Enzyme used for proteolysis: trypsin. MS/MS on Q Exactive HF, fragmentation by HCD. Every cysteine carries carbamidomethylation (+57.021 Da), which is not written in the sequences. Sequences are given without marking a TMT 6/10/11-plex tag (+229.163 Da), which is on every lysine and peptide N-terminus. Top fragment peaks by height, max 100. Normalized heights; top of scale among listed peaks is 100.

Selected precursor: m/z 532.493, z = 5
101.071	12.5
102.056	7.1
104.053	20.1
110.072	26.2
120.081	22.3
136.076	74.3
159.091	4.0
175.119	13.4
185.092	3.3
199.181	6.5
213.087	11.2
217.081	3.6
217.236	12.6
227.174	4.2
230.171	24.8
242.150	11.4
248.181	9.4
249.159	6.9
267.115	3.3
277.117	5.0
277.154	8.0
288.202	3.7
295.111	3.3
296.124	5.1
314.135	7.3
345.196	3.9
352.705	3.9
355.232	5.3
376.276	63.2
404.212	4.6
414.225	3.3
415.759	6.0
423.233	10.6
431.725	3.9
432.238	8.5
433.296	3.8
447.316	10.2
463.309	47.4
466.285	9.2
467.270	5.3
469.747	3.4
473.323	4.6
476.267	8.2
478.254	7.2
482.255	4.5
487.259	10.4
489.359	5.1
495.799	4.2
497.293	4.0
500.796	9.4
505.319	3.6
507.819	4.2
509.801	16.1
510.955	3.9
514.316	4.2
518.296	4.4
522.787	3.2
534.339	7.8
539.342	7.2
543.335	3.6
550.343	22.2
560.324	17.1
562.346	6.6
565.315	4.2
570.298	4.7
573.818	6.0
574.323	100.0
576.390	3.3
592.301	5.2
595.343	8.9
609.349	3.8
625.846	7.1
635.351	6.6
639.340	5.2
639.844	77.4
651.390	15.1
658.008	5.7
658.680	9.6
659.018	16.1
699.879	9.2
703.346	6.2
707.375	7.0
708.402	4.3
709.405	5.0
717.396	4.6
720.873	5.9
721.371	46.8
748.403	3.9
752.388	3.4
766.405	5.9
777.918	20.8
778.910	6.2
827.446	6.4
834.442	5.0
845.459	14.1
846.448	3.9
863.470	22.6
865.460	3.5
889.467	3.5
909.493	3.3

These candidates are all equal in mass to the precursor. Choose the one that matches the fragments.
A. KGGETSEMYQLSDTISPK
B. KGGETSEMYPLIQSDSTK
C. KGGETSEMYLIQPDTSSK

It is C, KGGETSEMYLIQPDTSSK. b and y ion matches: 9 for A, 9 for B and 14 for C.

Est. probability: 0.99
Peak annotations:
y1	376.276
y2	463.309
y3	550.343
y4	651.390
y6	863.470
y6^2	432.238
y9^2	609.349
b4^2	415.759
b5^2	466.285
b6^2	509.801
b7^2	574.323
b8^2	639.844
b9^2	721.371
b10^2	777.918
y5-H2O	748.403
y6-H2O	845.459
y6-NH3	846.448
y6-H2O^2	423.233
y7-H2O^2	487.259
b6-H2O^2	500.796
b7-H2O^2	565.315
internal PD-CO	185.092
internal LI-CO	199.181
internal PD	213.087
internal SE	217.081
internal LI	227.174
internal IQ	242.150
internal YL-CO	249.159
internal MY-CO	267.115
internal YL	277.154
internal MY	295.111
internal PDT-H2O	296.124
internal PDT	314.135
internal LIQ	355.232
internal YLIQ	518.296
imm Q	101.071
imm E	102.056
imm M	104.053
imm Y	136.076
intact tag	230.171